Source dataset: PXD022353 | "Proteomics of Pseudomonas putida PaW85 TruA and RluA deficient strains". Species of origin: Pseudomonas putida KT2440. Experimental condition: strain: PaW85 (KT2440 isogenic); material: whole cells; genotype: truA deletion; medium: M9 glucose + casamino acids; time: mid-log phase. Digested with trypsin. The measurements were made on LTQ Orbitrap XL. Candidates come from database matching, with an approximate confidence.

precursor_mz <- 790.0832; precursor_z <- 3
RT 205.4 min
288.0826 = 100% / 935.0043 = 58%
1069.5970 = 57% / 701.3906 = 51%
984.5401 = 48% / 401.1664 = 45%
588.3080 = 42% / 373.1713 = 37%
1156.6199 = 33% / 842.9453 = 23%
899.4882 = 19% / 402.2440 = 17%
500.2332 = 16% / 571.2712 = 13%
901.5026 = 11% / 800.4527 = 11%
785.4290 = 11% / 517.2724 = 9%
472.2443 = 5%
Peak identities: 402.2440 -> y3 +LNR, 517.2724 -> y4 +D, 588.3080 -> y5 +A, 701.3906 -> y6 +L, 800.4527 -> y7 +V, 901.5026 -> y8 +T, 1069.5970 -> y10 +PA, 1156.6199 -> y11 +S, 785.4290 -> y15 2+, 842.9453 -> y16 2+ +D, 899.4882 -> y17 2+ +I, 935.0043 -> y18 2+ +A, 984.5401 -> y19 2+ +V, 288.0826 -> b3 +N(+0.98)GD, 401.1664 -> b4 +I, 500.2332 -> b5 +V, 571.2712 -> b6 +A, 373.1713 -> a4
Best candidate: N(+0.98)GDIVAIDGVEKSPATVLADLNR
Reliability: 95%
Chemical formula: C101H170N28O37; Calculated monoisotopic mass: 2367.2282 Da; Precursor mass error: -0.2 ppm; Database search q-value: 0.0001; Protein match: Argininosuccinate synthase (argG, P59604); Protein's organism: Pseudomonas putida; Order not shown by the fragments: N1-D3, G9-K12, P14-A15, L21-R23